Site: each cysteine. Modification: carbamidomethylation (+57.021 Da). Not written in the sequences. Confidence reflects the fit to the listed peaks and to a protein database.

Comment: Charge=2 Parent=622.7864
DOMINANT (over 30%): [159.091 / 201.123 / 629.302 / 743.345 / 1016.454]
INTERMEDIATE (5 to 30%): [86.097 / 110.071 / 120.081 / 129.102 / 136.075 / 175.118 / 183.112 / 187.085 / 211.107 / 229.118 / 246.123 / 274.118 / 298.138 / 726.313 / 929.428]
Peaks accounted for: 120.081 = imm(F); 136.075 = imm(Y); 159.091 = imm(W); 175.118 = y1; 201.123 = a2; 211.107 = b2-H2O; 229.118 = b2; 246.123 = SW-CO internal; 274.118 = SW internal; 298.138 = b3-H2O; 629.302 = y5; 726.313 = y6-NH3; 743.345 = y6; 929.428 = y7; 1016.454 = y8
Potential peptides:
* EVSWNGSFYR [0.99]
Backbone bonds with an ion: 5 of 9; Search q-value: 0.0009; Taxon: Pseudomonas putida; Measured neutral mass: 1243.558 Da; Residues whose order the peaks leave open: E1-V2, G6-Y9

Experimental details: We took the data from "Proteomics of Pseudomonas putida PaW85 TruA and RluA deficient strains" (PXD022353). Sample from Pseudomonas putida KT2440. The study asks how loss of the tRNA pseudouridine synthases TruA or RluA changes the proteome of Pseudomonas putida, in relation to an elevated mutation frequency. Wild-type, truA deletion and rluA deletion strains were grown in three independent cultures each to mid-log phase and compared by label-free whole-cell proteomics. The proteins were cleaved with trypsin. Measured on LTQ Orbitrap XL.